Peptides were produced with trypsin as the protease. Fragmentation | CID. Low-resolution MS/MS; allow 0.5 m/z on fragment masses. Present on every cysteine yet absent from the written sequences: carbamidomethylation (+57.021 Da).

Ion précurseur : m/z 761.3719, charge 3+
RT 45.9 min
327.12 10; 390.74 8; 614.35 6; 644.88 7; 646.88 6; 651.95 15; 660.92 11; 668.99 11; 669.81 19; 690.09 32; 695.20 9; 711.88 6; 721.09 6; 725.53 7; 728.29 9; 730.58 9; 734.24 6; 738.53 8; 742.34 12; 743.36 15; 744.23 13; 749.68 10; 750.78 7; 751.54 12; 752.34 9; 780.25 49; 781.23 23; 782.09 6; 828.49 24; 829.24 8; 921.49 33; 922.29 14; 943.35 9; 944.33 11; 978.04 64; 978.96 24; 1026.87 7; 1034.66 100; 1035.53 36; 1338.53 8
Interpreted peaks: 1034.66 -> y18++, 978.04 -> y17++, 780.25 -> y7, 921.49 -> y16++, 690.09 -> y18+++, 828.49 -> y15++, 781.23 -> y7 isotope, 669.81 -> b12++, 751.54 -> b13++, 742.34 -> y13++ or b13-H2O++, 660.92 -> b12-H2O++, 327.12 -> b3, 943.35 -> y8, 390.74 -> y7++, 1338.53 -> b12
Match: NVIIWGN(deam)HSSTQYPDVNHAK selected as M+1
Reliability: fair, 80%
Next best: nothing close